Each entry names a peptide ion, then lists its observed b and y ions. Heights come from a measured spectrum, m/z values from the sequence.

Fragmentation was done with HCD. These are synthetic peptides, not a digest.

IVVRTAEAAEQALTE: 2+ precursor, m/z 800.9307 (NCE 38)
(148.060,41) y1; (213.160,26) b2; (249.108,83) y2; (312.228,2) b3; (362.192,3) y3;
(385.232,8) b7^2; (420.751,28) b8^2; (456.269,18) b9^2; (468.329,11) b4; (520.790,11) b10^2;
(569.377,3) b5; (584.820,3) b11^2; (620.338,18) b12^2; (640.414,11) b6; (727.404,8) b14^2;
(769.457,58) b7; (840.494,65) b8; (911.531,100) b9; (1040.573,97) b10; (1168.632,31) b11;
(1239.669,30) b12; (1352.753,6) b13

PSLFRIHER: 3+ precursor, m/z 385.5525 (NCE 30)
(175.119,38) y1; (185.092,6) b2; (304.162,2) y2; (429.241,11) y6^2; (441.220,5) y3;
(485.783,23) y7^2; (529.299,100) y8^2; (554.305,7) y4

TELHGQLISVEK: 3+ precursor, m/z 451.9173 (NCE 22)
(147.113,5) y1; (188.116,1) y3^2; (231.098,23) b2; (231.632,3) y4^2; (241.124,1) b4^2;
(269.635,1) b5^2; (276.155,6) y2; (288.174,7) y5^2; (333.664,6) b6^2; (344.182,1) b3;
(344.716,3) y6^2; (375.224,5) y3; (390.206,12) b7^2; (408.745,1) y7^2; (437.256,1) y8^2;
(446.748,5) b8^2; (462.256,74) y4; (481.241,3) b4; (490.264,2) b9^2; (505.785,12) y9^2;
(538.262,1) b5; (562.327,100) y10^2; (575.340,27) y5; (604.320,1) b11^2; (626.848,31) y11^2;
(666.321,12) b6; (688.424,8) y6; (779.405,27) b7; (816.483,1) y7; (873.504,7) y8;
(892.489,2) b8; (979.521,1) b9; (1010.563,1) y9; (1078.589,1) b10

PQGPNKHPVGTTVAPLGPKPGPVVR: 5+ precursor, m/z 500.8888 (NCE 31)
(175.119,4) y1; (226.119,11) b2; (235.658,2) y4^2; (264.169,1) y5^2; (274.187,1) y2;
(283.140,2) b3; (283.848,1) y8^3; (312.695,4) y6^2; (338.182,1) b10^3; (340.550,1) y10^3;
(372.901,55) y11^3; (376.742,2) y7^2; (380.193,1) b4; (380.198,1) b7^2; (396.580,3) y12^3;
(405.547,1) b12^3; (425.269,5) y8^2; (428.725,1) b8^2; (453.780,47) y9^2; (462.249,1) b14^3;
(470.309,2) y4; (478.259,5) b9^2; (494.236,1) b5; (494.600,1) b15^3; (506.770,2) b10^2;
(510.322,38) y10^2; (527.330,3) y5; (532.295,1) b16^3; (557.294,6) b11^2; (558.848,100) y11^2;
(594.367,16) y12^2; (607.817,32) b12^2; (622.331,2) b6; (624.383,35) y6; (657.352,20) b13^2;
(692.870,17) b14^2; (752.478,1) y7; (759.390,2) b7; (849.531,2) y8; (906.552,4) y9;
(955.511,1) b9; (1019.636,1) y10

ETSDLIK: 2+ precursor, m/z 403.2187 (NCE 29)
(147.113,98) y1; (231.098,3) b2; (260.197,59) y2; (288.174,4) y5^2; (338.697,6) y6^2;
(373.281,37) y3; (488.308,35) y4; (575.340,100) y5; (676.388,13) y6

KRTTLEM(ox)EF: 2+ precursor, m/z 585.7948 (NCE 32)
(166.086,52) y1; (285.203,6) b2; (295.129,9) y2; (300.695,2) b5^2; (365.216,12) b6^2;
(386.251,2) b3; (438.734,45) b7^2; (442.164,16) y3; (487.299,9) b4; (503.255,52) b8^2;
(600.383,38) b5; (729.425,100) b6; (876.461,41) b7; (1005.503,19) b8; (1042.487,4) y8

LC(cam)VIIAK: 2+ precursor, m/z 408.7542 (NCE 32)
(147.113,44) y1; (218.150,91) y2; (274.122,54) b2; (331.234,79) y3; (352.212,7) y6^2;
(373.190,100) b3; (444.318,47) y4; (486.274,22) b4; (543.386,74) y5; (599.359,1) b5;
(703.417,76) y6

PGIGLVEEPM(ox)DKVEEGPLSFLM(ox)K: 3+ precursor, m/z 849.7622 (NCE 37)
(147.113,16) y1; (155.081,100) b2; (268.166,29) b3; (294.148,37) y2; (325.187,49) b4;
(407.232,16) y3; (438.271,27) b5; (537.340,13) b6; (554.301,10) y4; (641.333,13) y5;
(666.382,13) b7; (795.425,19) b8; (851.470,7) y7; (908.491,10) y8; (997.493,4) b19^2;
(1265.645,8) y11

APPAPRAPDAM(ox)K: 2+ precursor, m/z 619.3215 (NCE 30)
(147.113,15) y1; (169.097,54) b2; (266.150,11) b3; (294.148,3) y2; (337.187,13) b4;
(365.185,21) y3; (535.277,21) y10^2; (546.269,3) b11^2; (583.803,85) y11^2; (873.458,29) b9;
(901.456,18) y8; (972.493,7) y9; (1069.546,100) y10; (1091.530,9) b11

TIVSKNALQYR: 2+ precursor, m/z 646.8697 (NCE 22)
(175.119,4) y1; (215.139,35) b2; (314.207,15) b3; (338.182,6) y2; (401.239,12) b4;
(466.241,10) y3; (490.270,26) y8^2; (529.334,11) b5; (539.804,100) y9^2; (579.325,3) y4;
(596.346,5) y10^2; (650.362,6) y5; (764.405,44) y6; (892.500,12) y7; (955.557,4) b9;
(979.532,38) y8; (1078.600,33) y9

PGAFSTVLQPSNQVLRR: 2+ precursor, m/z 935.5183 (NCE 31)
(155.081,9) b2; (175.119,100) y1; (226.119,29) b3; (373.187,26) b4; (460.219,10) b5;
(561.267,8) b6; (605.854,11) y10^2; (655.389,20) y11^2; (660.335,32) b7; (705.912,6) y12^2;
(749.428,12) y13^2; (773.419,24) b8; (822.963,23) y14^2; (886.992,12) y16^2; (901.478,56) b9;
(969.559,75) y8; (1097.617,21) y9; (1210.702,13) y10; (1695.918,40) b16